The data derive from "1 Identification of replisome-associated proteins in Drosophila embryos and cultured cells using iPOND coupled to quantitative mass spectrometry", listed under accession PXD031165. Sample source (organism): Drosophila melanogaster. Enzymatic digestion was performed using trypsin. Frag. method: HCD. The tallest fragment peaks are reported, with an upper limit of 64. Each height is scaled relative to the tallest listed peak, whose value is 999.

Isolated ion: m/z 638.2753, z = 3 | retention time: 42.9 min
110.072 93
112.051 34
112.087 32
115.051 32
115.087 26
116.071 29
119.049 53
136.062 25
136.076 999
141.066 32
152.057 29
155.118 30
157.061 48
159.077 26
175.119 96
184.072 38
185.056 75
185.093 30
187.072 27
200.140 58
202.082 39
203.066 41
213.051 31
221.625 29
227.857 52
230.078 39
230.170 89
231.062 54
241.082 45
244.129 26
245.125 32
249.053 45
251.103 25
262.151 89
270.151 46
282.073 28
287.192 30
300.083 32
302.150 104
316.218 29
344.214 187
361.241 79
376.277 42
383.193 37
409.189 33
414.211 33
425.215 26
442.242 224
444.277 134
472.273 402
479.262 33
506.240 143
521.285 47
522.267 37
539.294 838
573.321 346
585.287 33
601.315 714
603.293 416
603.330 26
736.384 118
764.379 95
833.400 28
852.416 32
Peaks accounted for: imm R-NH3 = 112.087, imm Y = 136.076, y1 = 175.119, internal SN-H2O = 184.072, internal SN = 202.082, internal DD-CO = 203.066, internal ND = 230.078, intact tag = 230.170, internal DD = 231.062, y2-NH3 = 245.125, internal YS = 251.103, y2 = 262.151, y5-CH4SO^2 = 270.151, b1 = 287.192, y5^2 = 302.150, a2 = 316.218, b2 = 344.214, y3 = 409.189, y4-CH4SO = 442.242, a3 = 444.277, b3 = 472.273, y4 = 506.240, y5-CH4SO = 539.294, a4 = 573.321, y5-H2O = 585.287, b4 = 601.315, y5 = 603.293, a5 = 736.384, b5 = 764.379, b6-H2O = 833.400
Best match: [TMT6plex]-GGQEYSNDDDPPM[Oxidation]SR [firm]
Modifications: a TMT 6/10/11-plex tag on the N-terminus and oxidation on M13
Calculated mass: 1911.8108 Da
Precursor mass error: -3.5 ppm
Share of listed intensity explained: 81%
Bonds covered: 10 of 14
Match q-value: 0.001
Order not shown by the fragments: S6-D10